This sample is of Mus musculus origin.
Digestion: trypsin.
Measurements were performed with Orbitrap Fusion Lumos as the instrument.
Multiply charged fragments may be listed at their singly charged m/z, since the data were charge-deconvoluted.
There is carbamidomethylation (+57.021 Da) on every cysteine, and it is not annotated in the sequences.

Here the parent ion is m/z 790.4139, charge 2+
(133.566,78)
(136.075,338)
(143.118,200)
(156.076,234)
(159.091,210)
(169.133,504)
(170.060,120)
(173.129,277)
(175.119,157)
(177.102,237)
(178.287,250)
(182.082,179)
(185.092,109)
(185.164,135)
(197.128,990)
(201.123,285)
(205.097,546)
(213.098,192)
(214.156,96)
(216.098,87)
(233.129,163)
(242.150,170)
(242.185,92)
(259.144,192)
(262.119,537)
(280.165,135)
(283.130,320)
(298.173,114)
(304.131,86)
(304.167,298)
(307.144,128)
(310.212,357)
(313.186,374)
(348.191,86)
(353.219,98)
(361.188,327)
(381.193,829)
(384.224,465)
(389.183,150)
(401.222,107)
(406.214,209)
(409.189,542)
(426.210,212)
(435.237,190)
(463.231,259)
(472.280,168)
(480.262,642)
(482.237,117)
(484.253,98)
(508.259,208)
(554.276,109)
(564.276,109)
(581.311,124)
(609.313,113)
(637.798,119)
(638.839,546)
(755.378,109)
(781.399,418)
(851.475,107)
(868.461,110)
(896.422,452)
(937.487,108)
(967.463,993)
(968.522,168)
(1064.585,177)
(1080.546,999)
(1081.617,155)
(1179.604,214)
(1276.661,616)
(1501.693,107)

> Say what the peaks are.
156.076	y1
177.102	a2
205.097	b2
213.098	y2
304.167	b3
310.212	internal PVI
353.219	internal GVPV
401.222	b4
409.189	y4-17
426.210	y4
554.276	y5
581.311	y12-18(2+)
638.839	y13(2+)
781.399	y8
896.422	y9
967.463	y10
1080.546	y11
1179.604	y12
1276.661	y13

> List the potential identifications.
FGVPVIADGGIQNVGH
Probability correct: 0.99
Alternative assignments: none found

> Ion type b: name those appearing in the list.
b2, b3 and b4.

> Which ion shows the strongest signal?
The signal at m/z 1080.546 corresponds to y11, namely the last 11 residues (IADGGIQNVGH), charge 1+.

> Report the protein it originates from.
Inosine-5'-monophosphate dehydrogenase 2 (Impdh2, P24547), residues 357 to 372.